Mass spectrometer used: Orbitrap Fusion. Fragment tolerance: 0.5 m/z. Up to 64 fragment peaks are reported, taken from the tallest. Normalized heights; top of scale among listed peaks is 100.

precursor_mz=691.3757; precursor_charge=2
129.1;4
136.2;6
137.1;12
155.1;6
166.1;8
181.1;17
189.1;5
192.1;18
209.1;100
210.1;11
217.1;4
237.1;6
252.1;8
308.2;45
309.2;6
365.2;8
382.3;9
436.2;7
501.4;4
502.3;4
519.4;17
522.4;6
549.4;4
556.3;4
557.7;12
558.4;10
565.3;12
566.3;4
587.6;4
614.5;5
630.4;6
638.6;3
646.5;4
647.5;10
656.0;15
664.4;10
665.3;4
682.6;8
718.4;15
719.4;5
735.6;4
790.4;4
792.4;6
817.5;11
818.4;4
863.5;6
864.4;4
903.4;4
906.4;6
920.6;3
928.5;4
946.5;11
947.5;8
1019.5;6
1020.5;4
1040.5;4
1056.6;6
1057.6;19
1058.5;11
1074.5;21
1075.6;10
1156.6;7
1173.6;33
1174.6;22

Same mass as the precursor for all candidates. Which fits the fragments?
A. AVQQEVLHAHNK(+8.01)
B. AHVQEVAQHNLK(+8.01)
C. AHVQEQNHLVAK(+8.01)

Best fit: B
b and y ion matches: 5 for A, 20 for B and 14 for C.

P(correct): 99%
Ions assigned: {"y1": 155.1, "y3": 382.3, "y4": 519.4, "y5": 647.5, "y6": 718.4, "y7": 817.5, "y8": 946.5, "y9": 1074.5, "y10": 1173.6, "y11^2": 656.0, "b2": 209.1, "b3": 308.2, "b4": 436.2, "b5": 565.3, "b6": 664.4, "b8": 863.5, "y1-H2O": 137.1, "y3-NH3": 365.2, "y4-H2O": 501.4, "y4-NH3": 502.3, "y5-NH3": 630.4, "y8-H2O": 928.5, "y9-H2O": 1056.6, "y9-NH3": 1057.6, "y10-NH3": 1156.6, "b2-NH3": 192.1, "a2": 181.1, "precursor-H2O^2": 682.6, "b5 13C": 566.3, "b6 13C": 665.3, "y6 13C": 719.4, "y7 13C": 818.4, "b8 13C": 864.4, "y8 13C": 947.5, "y9-NH3 13C": 1058.5, "y9 13C": 1075.6, "y10 13C": 1174.6}